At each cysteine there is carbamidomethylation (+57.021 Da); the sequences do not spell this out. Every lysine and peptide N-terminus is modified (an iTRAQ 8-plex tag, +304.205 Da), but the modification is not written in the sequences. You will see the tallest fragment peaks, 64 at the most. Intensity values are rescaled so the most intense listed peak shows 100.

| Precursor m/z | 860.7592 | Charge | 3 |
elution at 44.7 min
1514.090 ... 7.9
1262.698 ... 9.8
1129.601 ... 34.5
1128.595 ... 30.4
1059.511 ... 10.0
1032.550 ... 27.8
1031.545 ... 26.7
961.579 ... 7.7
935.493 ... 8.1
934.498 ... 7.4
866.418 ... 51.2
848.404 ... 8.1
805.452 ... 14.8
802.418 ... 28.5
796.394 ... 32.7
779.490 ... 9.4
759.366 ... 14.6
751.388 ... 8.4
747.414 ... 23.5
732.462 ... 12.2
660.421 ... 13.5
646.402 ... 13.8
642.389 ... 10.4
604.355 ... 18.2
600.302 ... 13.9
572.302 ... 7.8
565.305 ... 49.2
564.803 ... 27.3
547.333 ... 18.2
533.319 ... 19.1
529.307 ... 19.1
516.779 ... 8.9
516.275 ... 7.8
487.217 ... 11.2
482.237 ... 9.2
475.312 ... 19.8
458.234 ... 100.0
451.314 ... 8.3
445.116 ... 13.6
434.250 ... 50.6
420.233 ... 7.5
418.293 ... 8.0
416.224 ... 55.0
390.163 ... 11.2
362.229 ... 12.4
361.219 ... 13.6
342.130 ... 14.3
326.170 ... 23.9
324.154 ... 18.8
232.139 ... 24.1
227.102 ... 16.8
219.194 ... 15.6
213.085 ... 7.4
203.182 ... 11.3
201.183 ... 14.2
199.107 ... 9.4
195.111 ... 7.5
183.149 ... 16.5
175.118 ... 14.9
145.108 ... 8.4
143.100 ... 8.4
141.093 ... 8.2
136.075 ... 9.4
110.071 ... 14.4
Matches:
  GLEM[+15.9949]DPIDCTPPEYILPGSR - 0.99
PTMs: oxidation on M4 | Molecular formula: C105[13C]7H178N27[15N]O37S2 | Monoisotopic mass: 2579.2554 Da | Error: +0.1 ppm | Matched intensity: 45% | Bonds covered: 13 of 19 | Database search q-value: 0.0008 | Order taken from the database: P6-T10, P17-S19
Interpreted peaks:
1514.090 ... 7.9 unassigned
1262.698 ... 9.8 unassigned
1129.601 ... 34.5 y10+ iso1
1128.595 ... 30.4 y10+
1059.511 ... 10.0 unassigned
1032.550 ... 27.8 y9+ iso1
1031.545 ... 26.7 y9+
961.579 ... 7.7 unassigned
935.493 ... 8.1 y8+ iso1
934.498 ... 7.4 y8+
866.418 ... 51.2 b5+
848.404 ... 8.1 b5-H2O+
805.452 ... 14.8 y7+
802.418 ... 28.5 b5-CH4SO+
796.394 ... 32.7 unassigned
779.490 ... 9.4 unassigned
759.366 ... 14.6 unassigned
751.388 ... 8.4 b4+
747.414 ... 23.5 unassigned
732.462 ... 12.2 unassigned
660.421 ... 13.5 unassigned
646.402 ... 13.8 unassigned
642.389 ... 10.4 y6+
604.355 ... 18.2 b3+
600.302 ... 13.9 int PPEYI
572.302 ... 7.8 unassigned
565.305 ... 49.2 unassigned
564.803 ... 27.3 y10++
547.333 ... 18.2 unassigned
533.319 ... 19.1 unassigned
529.307 ... 19.1 y5+
516.779 ... 8.9 y9++ iso1
516.275 ... 7.8 y9++
487.217 ... 11.2 int PPEY
482.237 ... 9.2 unassigned
475.312 ... 19.8 b2+
458.234 ... 100.0 unassigned
451.314 ... 8.3 unassigned
445.116 ... 13.6 unassigned
434.250 ... 50.6 unassigned
420.233 ... 7.5 unassigned
418.293 ... 8.0 unassigned
416.224 ... 55.0 y4+
390.163 ... 11.2 int LEM[+15.9949]
362.229 ... 12.4 b1+
361.219 ... 13.6 unassigned
342.130 ... 14.3 unassigned
326.170 ... 23.9 int DPI
324.154 ... 18.8 int PPE
232.139 ... 24.1 unassigned
227.102 ... 16.8 unassigned
219.194 ... 15.6 unassigned
213.085 ... 7.4 unassigned
203.182 ... 11.3 unassigned
201.183 ... 14.2 unassigned
199.107 ... 9.4 unassigned
195.111 ... 7.5 unassigned
183.149 ... 16.5 unassigned
175.118 ... 14.9 y1+
145.108 ... 8.4 unassigned
143.100 ... 8.4 unassigned
141.093 ... 8.2 unassigned
136.075 ... 9.4 imm Y
110.071 ... 14.4 unassigned

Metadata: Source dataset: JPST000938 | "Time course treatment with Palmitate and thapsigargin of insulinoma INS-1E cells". The sample material stems from Rattus rattus. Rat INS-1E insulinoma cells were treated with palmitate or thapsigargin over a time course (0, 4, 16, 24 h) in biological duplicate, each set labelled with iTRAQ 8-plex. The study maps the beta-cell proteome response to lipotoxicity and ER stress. Recorded for this sample: material: INS-1E insulinoma cells; strain: INS-1E. Protein digestion was performed with trypsin. Which instrument and fragmentation? LTQ Orbitrap Velos and HCD.